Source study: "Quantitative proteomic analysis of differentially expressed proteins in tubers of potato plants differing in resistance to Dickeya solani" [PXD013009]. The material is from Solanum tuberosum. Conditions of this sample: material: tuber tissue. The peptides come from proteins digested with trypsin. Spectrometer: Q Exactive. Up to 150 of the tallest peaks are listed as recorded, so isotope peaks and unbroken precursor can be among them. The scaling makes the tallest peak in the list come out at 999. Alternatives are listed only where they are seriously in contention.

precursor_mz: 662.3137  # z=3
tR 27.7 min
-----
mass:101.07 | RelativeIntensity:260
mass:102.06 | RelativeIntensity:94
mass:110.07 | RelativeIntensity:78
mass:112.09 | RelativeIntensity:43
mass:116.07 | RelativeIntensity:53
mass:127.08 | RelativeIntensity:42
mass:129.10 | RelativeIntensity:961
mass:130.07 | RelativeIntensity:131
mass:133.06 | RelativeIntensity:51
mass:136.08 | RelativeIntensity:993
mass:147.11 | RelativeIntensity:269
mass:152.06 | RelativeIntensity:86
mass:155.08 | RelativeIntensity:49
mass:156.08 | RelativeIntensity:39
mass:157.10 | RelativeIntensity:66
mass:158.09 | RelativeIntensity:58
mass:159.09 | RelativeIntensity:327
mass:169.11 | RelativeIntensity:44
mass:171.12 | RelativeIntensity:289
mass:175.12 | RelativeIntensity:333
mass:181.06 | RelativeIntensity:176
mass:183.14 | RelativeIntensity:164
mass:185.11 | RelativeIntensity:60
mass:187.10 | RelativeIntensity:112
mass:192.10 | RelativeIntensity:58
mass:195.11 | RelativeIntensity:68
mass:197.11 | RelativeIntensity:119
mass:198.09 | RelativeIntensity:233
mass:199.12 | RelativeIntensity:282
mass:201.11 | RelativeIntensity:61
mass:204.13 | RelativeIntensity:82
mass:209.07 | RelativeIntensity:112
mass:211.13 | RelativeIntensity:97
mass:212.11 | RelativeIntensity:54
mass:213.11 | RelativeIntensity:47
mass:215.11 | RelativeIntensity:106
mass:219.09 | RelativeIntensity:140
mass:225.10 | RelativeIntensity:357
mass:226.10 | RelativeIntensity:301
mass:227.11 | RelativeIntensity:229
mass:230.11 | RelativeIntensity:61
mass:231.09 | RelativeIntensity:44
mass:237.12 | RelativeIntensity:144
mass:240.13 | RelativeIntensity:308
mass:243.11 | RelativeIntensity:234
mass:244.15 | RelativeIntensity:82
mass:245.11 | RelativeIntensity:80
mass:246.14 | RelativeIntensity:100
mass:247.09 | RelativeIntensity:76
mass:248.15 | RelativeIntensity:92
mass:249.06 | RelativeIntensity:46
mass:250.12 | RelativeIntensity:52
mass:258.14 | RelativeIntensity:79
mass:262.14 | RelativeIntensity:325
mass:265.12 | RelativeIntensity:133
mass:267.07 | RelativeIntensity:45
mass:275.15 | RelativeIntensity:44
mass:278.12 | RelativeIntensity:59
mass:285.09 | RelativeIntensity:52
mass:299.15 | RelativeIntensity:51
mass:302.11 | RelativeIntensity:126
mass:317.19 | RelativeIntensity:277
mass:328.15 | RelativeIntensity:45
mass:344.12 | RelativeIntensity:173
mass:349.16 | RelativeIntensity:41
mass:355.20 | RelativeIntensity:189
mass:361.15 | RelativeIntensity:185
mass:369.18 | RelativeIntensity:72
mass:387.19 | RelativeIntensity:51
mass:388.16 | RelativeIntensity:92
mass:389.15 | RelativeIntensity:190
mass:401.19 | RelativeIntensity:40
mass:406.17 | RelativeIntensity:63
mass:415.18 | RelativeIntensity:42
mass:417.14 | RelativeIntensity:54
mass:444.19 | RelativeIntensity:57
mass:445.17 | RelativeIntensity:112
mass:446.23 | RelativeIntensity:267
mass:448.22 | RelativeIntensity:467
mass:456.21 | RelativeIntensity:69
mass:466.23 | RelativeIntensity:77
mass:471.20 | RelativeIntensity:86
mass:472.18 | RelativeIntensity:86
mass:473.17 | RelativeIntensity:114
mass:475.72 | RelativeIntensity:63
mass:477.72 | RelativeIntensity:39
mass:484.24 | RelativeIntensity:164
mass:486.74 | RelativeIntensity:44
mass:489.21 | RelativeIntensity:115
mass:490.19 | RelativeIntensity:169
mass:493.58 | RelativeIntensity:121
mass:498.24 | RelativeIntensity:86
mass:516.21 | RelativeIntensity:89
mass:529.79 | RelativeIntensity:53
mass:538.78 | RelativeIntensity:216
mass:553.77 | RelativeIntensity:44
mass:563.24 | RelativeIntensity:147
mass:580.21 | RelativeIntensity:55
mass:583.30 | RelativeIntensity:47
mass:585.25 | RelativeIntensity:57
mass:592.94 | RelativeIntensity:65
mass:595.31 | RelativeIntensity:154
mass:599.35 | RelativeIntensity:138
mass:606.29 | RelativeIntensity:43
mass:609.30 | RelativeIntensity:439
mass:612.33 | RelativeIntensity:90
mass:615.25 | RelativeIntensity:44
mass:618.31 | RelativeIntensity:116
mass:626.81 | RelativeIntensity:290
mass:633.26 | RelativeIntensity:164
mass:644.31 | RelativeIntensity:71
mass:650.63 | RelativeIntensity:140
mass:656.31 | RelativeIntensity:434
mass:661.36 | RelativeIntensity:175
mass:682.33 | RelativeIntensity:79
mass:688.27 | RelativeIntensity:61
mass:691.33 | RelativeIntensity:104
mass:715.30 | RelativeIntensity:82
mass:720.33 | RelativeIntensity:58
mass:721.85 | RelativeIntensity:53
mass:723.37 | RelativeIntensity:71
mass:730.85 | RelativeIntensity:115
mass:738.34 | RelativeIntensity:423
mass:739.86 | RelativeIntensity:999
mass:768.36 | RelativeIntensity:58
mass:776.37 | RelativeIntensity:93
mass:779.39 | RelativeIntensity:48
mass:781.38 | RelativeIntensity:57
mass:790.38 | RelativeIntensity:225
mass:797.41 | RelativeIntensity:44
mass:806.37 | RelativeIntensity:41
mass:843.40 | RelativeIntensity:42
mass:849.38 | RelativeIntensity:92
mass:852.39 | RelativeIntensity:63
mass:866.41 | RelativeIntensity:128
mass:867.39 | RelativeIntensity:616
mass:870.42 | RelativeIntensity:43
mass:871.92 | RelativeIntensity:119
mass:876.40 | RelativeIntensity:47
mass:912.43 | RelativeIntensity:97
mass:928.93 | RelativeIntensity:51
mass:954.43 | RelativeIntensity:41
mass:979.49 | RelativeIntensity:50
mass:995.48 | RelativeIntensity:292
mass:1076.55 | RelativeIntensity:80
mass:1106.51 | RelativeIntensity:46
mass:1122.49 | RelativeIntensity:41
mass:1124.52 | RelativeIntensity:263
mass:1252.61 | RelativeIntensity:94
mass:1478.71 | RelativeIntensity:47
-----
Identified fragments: {"175.12": "y1 +R", "317.19": "y3 +AA", "609.30": "y5 +YE", "738.34": "y6 +E", "867.39": "y7 +E", "995.48": "y8 +K", "498.24": "y8(2+)", "1124.52": "y9 +E", "1252.61": "y10 +K", "626.81": "y10(2+)", "691.33": "y11(2+) +E", "1478.71": "y12 +P", "739.86": "y12(2+)", "790.38": "y13(2+) +T", "871.92": "y14(2+) +Y", "928.93": "y15(2+) +N", "406.17": "b3 +QNY", "158.09": "y1-NH3", "215.11": "y4-NH3(2+)", "720.33": "y6-H2O", "849.38": "y7-H2O", "1106.51": "y9-H2O", "682.33": "y11-H2O(2+)", "730.85": "y12-H2O(2+)", "781.38": "y13-H2O(2+)", "225.10": "b2-H2O", "388.16": "b3-H2O", "389.15": "b3-NH3", "489.21": "b4-H2O", "490.19": "b4-NH3", "715.30": "b6-H2O", "843.40": "b7-H2O", "656.31": "parent-H2O(3+)", "237.12": "int(YT-CO)", "240.13": "int(EK-H2O)", "258.14": "int(EK)", "265.12": "int(YT)", "328.15": "int(TPE)", "355.20": "int(PEK)", "484.24": "int(PEKE)", "612.33": "int(PEKEK)", "102.06": "immonium E", "112.09": "immonium R-NH3", "136.08": "immonium Y"}
Best candidate: QNYTPEKEKEEYEAAR 0.99
Modifications: none
Theoretical neutral mass: 1983.9174 Da
Backbone bonds with an ion: 13 of 15
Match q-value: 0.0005